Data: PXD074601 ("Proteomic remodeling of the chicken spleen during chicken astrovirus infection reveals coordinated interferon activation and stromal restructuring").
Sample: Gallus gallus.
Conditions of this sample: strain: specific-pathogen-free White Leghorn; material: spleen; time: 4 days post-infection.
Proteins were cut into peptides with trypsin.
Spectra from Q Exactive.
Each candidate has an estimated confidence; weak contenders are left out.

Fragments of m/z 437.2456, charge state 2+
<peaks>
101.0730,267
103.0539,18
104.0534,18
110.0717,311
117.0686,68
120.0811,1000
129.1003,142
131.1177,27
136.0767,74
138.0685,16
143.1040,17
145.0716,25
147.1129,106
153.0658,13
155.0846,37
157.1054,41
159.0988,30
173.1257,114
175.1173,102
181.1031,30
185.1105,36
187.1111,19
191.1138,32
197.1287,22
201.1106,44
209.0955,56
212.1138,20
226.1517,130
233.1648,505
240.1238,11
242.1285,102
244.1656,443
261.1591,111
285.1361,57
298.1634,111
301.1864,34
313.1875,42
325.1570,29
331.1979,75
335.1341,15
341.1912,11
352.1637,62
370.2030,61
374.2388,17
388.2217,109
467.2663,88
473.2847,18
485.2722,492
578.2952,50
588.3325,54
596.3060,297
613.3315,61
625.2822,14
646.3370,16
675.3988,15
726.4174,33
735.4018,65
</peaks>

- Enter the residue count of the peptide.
  Length: 8 residues.

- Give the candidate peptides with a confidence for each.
  - FLQPGSPK | almost certain

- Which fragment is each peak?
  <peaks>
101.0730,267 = unknown
103.0539,18 = unknown
104.0534,18 = unknown
110.0717,311 = unknown
117.0686,68 = unknown
120.0811,1000 = immonium F
129.1003,142 = unknown
131.1177,27 = unknown
136.0767,74 = unknown
138.0685,16 = unknown
143.1040,17 = unknown
145.0716,25 = unknown
147.1129,106 = y1
153.0658,13 = unknown
155.0846,37 = unknown
157.1054,41 = unknown
159.0988,30 = unknown
173.1257,114 = unknown
175.1173,102 = unknown
181.1031,30 = unknown
185.1105,36 = unknown
187.1111,19 = unknown
191.1138,32 = unknown
197.1287,22 = unknown
201.1106,44 = unknown
209.0955,56 = unknown
212.1138,20 = unknown
226.1517,130 = unknown
233.1648,505 = a2
240.1238,11 = unknown
242.1285,102 = unknown
244.1656,443 = y2
261.1591,111 = b2
285.1361,57 = unknown
298.1634,111 = y6-H2O(2+)
301.1864,34 = unknown
313.1875,42 = y3-H2O
325.1570,29 = unknown
331.1979,75 = y3
335.1341,15 = unknown
341.1912,11 = unknown
352.1637,62 = unknown
370.2030,61 = unknown
374.2388,17 = unknown
388.2217,109 = y4
467.2663,88 = y5-H2O
473.2847,18 = unknown
485.2722,492 = y5
578.2952,50 = unknown
588.3325,54 = unknown
596.3060,297 = y6-NH3
613.3315,61 = y6
625.2822,14 = unknown
646.3370,16 = unknown
675.3988,15 = unknown
726.4174,33 = y7
735.4018,65 = unknown
</peaks>

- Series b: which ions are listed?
  b2.

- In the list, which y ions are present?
  y1, y2, y3, y4, y5, y6 and y7.

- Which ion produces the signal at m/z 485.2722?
  m/z: 485.2722 | Ion: y5 | Description: the last 5 residues (PGSPK), charge 1+